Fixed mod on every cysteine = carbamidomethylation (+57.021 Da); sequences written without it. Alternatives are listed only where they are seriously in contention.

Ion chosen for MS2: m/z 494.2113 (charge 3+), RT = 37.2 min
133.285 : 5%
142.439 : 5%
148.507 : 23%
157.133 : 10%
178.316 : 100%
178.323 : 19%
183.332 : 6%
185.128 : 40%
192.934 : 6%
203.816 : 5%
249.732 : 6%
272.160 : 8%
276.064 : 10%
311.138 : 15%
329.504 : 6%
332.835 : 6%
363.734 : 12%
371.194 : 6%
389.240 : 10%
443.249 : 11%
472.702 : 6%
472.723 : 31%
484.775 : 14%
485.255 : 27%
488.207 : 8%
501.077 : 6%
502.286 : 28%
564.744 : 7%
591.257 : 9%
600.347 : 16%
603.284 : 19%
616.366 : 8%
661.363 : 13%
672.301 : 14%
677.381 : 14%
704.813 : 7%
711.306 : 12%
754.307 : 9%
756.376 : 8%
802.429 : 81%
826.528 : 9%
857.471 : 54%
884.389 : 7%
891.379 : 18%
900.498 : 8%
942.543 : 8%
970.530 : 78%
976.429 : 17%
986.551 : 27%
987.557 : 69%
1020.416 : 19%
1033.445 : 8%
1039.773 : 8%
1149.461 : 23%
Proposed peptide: DCVNFTHEEMAK
Estimated confidence: very likely
Not ruled out: none
Mods: only the fixed ones | Formula: C61H93N17O22S2 | Theoretical neutral mass: 1479.6122 Da | Precursor mass error: -0.1 ppm | Intensity explained: 12% | Backbone bonds with an ion: 5 of 11 | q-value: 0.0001 | Precursor neutral mass: 1479.612 Da
Ion assignments: 603.284 y10++ | 591.257 z5 | 976.429 z8 | 276.064 b2 | 891.379 c7 | 1020.416 c8 | 1149.461 c9 | 488.207 precursor-H2O+++

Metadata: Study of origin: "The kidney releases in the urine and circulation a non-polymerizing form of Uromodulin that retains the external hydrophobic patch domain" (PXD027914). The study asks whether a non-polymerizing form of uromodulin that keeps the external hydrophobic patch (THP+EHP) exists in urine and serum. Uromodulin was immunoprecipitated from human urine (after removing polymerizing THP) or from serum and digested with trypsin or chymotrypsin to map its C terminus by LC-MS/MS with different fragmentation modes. Conditions of this sample: organism: Homo sapiens; method: Orbitrap Fusion Lumos, trypsin digest, EThcD. Proteins were subjected to digestion with trypsin. MS/MS fragmentation: EThcD.